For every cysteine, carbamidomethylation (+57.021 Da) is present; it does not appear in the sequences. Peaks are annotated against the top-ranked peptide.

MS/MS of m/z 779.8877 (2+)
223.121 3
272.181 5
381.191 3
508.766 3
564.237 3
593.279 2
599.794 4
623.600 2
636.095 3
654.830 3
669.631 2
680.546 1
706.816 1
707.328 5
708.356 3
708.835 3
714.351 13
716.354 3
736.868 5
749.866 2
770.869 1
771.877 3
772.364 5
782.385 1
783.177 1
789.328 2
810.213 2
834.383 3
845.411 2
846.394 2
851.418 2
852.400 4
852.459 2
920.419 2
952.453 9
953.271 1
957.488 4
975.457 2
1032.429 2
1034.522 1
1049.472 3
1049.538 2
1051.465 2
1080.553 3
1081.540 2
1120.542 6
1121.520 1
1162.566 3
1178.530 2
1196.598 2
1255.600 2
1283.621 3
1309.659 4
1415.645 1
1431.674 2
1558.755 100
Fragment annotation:
mz,ion
654.830,y10++
706.816,b11++
708.356,b6+
714.351,y5+
770.869,parent-H2O++
834.383,y6-NH3+
845.411,b7+
851.418,y6+
952.453,y7+
1080.553,y8+
1120.542,b9+
1178.530,y9-NH3+
1283.621,b10+
1558.755,parent+
Call: SYLDKTHQFYEK, 99%
PTMs: none
Elemental formula: C72H103N17O22
Theoretical neutral mass: 1557.7464 Da
Bonds covered: 8 of 11
Stretches of unproven order: S1-Y2, L3-D4, Q8-F9

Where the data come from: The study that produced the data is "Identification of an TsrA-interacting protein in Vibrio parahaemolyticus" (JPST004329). The study asks how the small protein TsrA represses the type III secretion system 2 regulator VtrB in Vibrio parahaemolyticus. His-tagged TsrA on Ni-NTA beads was incubated with bacterial lysate, and a co-purifying band of about 17 kDa was cut from an SDS-PAGE gel and identified by LC-MS/MS. TsrA-His6 immobilised on Ni-NTA beads and incubated with V. parahaemolyticus lysate; bound proteins separated by SDS-PAGE, Coomassie stained, ~17 kDa band excised for LC-MS/MS protein identification. Cleavage enzyme: trypsin.